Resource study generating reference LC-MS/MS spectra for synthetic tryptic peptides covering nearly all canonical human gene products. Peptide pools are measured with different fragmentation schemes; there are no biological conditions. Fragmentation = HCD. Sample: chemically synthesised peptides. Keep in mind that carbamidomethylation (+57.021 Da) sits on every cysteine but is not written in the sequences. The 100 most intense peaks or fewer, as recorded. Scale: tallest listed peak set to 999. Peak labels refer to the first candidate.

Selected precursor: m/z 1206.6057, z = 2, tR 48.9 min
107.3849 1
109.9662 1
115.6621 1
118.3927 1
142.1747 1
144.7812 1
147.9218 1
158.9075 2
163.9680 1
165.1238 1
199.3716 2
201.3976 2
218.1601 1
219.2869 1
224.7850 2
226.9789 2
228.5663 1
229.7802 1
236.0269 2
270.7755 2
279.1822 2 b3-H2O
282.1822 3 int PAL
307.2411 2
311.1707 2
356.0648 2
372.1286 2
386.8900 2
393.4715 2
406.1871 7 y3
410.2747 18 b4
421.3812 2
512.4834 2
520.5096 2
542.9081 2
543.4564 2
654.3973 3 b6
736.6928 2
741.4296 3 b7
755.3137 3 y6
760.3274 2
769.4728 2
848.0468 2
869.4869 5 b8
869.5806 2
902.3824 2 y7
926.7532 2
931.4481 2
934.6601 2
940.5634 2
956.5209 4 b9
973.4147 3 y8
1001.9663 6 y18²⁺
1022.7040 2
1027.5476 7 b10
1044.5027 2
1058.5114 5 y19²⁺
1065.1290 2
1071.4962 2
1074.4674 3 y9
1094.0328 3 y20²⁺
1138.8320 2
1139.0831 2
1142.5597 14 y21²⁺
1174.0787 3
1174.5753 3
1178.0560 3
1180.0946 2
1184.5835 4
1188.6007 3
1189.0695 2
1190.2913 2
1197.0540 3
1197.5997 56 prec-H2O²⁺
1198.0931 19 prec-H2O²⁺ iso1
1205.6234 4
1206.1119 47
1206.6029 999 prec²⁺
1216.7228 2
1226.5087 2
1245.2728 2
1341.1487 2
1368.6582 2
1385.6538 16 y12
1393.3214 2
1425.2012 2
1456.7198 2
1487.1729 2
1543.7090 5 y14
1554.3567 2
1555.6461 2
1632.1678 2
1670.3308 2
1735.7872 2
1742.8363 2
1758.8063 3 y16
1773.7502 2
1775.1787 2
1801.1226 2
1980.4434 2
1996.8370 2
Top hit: KPALPFSQSAPTLTAFSFDCAR
Estimated confidence: almost certain, 99%
Calculated mass: 2411.1944 Da | Share of listed intensity explained: 86% | Bonds covered: 14 of 21 | Measured neutral mass: 2411.197 Da | Stretches of unproven order: P5-F6, P11-L13, S17-D19, C20-R22